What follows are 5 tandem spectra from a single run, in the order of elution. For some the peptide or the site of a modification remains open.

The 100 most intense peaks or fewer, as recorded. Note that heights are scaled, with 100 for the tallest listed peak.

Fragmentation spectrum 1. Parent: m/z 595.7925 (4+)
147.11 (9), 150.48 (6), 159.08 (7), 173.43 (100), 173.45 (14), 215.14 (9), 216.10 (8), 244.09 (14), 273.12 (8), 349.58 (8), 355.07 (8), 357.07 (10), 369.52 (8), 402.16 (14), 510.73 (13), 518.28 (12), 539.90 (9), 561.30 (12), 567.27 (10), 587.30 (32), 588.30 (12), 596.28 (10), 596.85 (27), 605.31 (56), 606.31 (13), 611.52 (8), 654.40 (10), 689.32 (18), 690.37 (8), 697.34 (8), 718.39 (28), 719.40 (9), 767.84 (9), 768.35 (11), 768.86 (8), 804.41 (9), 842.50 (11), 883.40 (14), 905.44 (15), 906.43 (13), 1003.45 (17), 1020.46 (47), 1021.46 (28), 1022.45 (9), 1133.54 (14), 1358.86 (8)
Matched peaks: 147.11 -> y1 +K, 561.30 -> y4 +ERE, 905.44 -> y7 +NTE, 1020.46 -> y8 +N[Deamidated], 510.73 -> y8++, 1133.54 -> y9 +I, 567.27 -> y9++, 767.84 -> y13++, 518.28 -> b4, 605.31 -> b5 +S, 718.39 -> b6 +L, 1003.45 -> y8-NH3, 587.30 -> b5-H2O, 159.08 -> SA internal, 215.14 -> TL internal, 216.10 -> QS internal, 244.09 -> NE internal, 273.12 -> SAN internal, 402.16 -> SANE internal, 719.40 -> b6 isotope, 768.35 -> y13++ isotope, 906.43 -> y7 isotope, 1021.46 -> y8 isotope
Suggested sequence: M[Oxidation]RTLSLQSANEIN[Deamidated]NTEEREK, probability 0.85

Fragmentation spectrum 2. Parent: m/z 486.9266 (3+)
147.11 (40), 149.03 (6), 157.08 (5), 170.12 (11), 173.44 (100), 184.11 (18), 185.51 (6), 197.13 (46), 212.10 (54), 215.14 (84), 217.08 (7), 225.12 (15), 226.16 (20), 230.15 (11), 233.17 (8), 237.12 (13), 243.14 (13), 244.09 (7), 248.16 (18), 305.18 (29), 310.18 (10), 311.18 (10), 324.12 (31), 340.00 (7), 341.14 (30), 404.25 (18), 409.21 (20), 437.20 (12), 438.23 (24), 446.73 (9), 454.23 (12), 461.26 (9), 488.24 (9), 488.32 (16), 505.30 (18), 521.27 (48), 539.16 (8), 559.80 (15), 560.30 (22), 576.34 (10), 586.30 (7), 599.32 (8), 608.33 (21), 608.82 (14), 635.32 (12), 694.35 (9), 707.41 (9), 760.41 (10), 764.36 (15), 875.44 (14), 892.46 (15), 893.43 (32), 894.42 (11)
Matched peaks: 147.11 -> y1 +K, 310.18 -> y2 +Y, 521.27 -> y4 +PN, 635.32 -> y5 +N, 764.36 -> y6 +E, 892.46 -> y7 +K, 446.73 -> y7++, 212.10 -> b2 +[Delta:H(2)C(2)]-AN, 341.14 -> b3 +E, 454.23 -> b4 +L, 875.44 -> y7-NH3, 324.12 -> b3-NH3, 437.20 -> b4-NH3, 184.11 -> a2
Suggested sequence: [Delta:H(2)C(2)]-ANELLKENPNYK, probability 0.85

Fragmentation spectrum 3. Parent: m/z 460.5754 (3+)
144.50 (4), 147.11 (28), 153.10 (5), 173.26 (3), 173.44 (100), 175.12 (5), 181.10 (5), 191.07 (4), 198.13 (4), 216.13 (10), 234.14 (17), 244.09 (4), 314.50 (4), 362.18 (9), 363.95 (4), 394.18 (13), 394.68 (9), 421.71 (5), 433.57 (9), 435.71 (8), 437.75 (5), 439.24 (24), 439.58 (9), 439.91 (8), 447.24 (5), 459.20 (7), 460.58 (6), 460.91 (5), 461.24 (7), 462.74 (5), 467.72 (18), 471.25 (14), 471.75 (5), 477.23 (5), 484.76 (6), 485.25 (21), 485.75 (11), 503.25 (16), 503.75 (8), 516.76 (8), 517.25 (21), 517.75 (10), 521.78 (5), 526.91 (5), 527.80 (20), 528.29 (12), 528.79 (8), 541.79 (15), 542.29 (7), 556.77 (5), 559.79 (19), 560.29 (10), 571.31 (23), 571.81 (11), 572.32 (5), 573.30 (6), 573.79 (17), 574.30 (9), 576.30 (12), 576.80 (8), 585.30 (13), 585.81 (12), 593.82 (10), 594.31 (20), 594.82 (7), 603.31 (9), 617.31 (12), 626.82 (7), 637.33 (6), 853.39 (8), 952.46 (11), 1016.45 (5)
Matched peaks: 147.11 -> y1 +K, 234.14 -> y2 +S, 394.18 -> b6++, 467.72 -> b7++ +F, 517.25 -> b8++ +V, 573.79 -> b9++ +L, 617.31 -> b10++ +S, 216.13 -> y2-H2O, 559.79 -> y9-NH3++, 1016.45 -> b8-NH3, 460.58 -> precursor+++, 394.68 -> b6++ isotope, 460.91 -> precursor+++ isotope, 461.24 -> precursor+++ 2nd isotope, 517.75 -> b8++ isotope, 560.29 -> y9-NH3++ isotope, 574.30 -> b9++ isotope
Suggested sequence: [Acetyl]-MADRDRFVLSK, probability 0.80

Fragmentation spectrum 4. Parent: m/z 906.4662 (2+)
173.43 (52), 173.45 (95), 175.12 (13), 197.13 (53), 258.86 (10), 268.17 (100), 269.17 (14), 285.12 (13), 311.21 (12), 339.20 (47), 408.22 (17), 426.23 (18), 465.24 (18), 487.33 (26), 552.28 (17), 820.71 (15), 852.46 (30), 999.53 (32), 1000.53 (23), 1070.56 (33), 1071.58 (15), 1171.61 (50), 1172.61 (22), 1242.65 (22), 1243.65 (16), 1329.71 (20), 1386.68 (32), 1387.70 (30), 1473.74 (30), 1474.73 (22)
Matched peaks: 175.12 -> y1 +R, 487.33 -> y4 +LAK, 852.46 -> y7 +SYD, 999.53 -> y8 +F, 1070.56 -> y9 +A, 1171.61 -> y10 +T, 1242.65 -> y11 +A, 1473.74 -> y14 +SGS, 197.13 -> b2 +[Delta:H(2)C(2)]-LG, 268.17 -> b3 +A, 339.20 -> b4 +A, 426.23 -> b5 +S, 408.22 -> b5-H2O, 465.24 -> b6-H2O, 552.28 -> b7-H2O, 311.21 -> a4, 269.17 -> b3 isotope, 1000.53 -> y8 isotope, 1172.61 -> y10 isotope, 1243.65 -> y11 isotope, 1474.73 -> y14 isotope
Suggested sequence: [Delta:H(2)C(2)]-LGAASGSATAFSYDLAKR, probability 0.90

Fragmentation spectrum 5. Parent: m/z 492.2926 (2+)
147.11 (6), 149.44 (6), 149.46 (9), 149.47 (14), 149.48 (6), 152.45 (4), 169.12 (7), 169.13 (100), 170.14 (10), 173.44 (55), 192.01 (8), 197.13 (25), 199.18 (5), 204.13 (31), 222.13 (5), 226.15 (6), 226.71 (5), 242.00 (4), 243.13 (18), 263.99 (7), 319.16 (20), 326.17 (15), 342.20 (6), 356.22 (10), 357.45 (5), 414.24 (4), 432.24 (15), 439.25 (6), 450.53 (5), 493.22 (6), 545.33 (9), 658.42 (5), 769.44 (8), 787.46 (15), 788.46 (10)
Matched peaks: 147.11 -> y1 +K, 204.13 -> y2 +G, 319.16 -> y3 +D, 432.24 -> y4 +L, 545.33 -> y5 +L, 658.42 -> y6 +L, 787.46 -> y7 +E, 197.13 -> b2 +[Delta:H(2)C(2)]-AV, 326.17 -> b3 +E, 439.25 -> b4 +L, 414.24 -> y4-H2O, 769.44 -> y7-H2O, 169.13 -> a2, 243.13 -> EL internal, 342.20 -> VEL internal, 356.22 -> ELL internal, 170.14 -> a2 isotope, 788.46 -> y7 isotope
Suggested sequence: [Delta:H(2)C(2)]-AVELLLDGK, probability 0.85

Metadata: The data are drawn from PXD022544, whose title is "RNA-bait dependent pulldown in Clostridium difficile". The biological material was derived from Clostridioides difficile 630. Recorded for this sample: strain: 630; material: cell lysate; extract: RNA-bait pull-down eluate (streptavidin beads). The peptides come from proteins digested with trypsin. Note that the data were acquired on Orbitrap Fusion with HCD fragmentation.